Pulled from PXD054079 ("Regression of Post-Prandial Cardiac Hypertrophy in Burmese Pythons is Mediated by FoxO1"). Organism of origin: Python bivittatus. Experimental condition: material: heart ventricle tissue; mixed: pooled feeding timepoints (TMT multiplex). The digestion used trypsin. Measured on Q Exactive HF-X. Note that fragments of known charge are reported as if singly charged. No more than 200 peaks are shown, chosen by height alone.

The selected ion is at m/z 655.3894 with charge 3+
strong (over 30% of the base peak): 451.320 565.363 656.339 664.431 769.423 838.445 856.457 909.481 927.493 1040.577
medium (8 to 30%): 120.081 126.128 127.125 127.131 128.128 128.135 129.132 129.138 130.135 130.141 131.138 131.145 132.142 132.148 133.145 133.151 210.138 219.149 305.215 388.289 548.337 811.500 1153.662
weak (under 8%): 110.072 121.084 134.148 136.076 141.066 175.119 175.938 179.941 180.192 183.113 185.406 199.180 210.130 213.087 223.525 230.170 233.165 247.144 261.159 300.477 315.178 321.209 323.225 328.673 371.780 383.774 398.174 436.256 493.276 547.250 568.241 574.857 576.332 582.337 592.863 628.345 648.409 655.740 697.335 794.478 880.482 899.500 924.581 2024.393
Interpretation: (+304.21)-MGYLSALLFVNK(+304.21) (prob. 99%)
Modifications: a TMTpro tag on the N-terminus and a TMTpro tag on K12
Calculated monoisotopic mass: 1963.1462 Da
Share of listed intensity explained: 86%
Bonds covered: 10 of 11
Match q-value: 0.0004
Neutral mass: 1963.146 Da
Order not fixed by the main ion series: Y3-L4
Assigned peaks:
451.320 → y1+ +K(+304.21)
565.363 → y2+ +N
664.431 → y3+ +V
811.500 → y4+ +F
924.581 → y5+ +L
436.256 → b1+ +(+304.21)-M
493.276 → b2+ +G
769.423 → b4+ +YL
856.457 → b5+ +S
927.493 → b6+ +A
1040.577 → b7+ +L
1153.662 → b8+ +L
548.337 → y2-NH3+
794.478 → y4-NH3+
838.445 → b5-H2O+
909.481 → b6-H2O+
628.345 → a3+
899.500 → a6+
219.149 → FV-CO internal
233.165 → LF-CO internal
247.144 → FV internal
261.159 → LF internal
120.081 → F immonium
136.076 → Y immonium
305.215 → tag ion
126.128 → reporter
127.125 → reporter
127.131 → reporter
128.128 → reporter
128.135 → reporter
129.132 → reporter
129.138 → reporter
130.135 → reporter
130.141 → reporter
131.138 → reporter
131.145 → reporter
132.142 → reporter
132.148 → reporter
133.145 → reporter
133.151 → reporter
134.148 → reporter
121.084 → F immonium isotope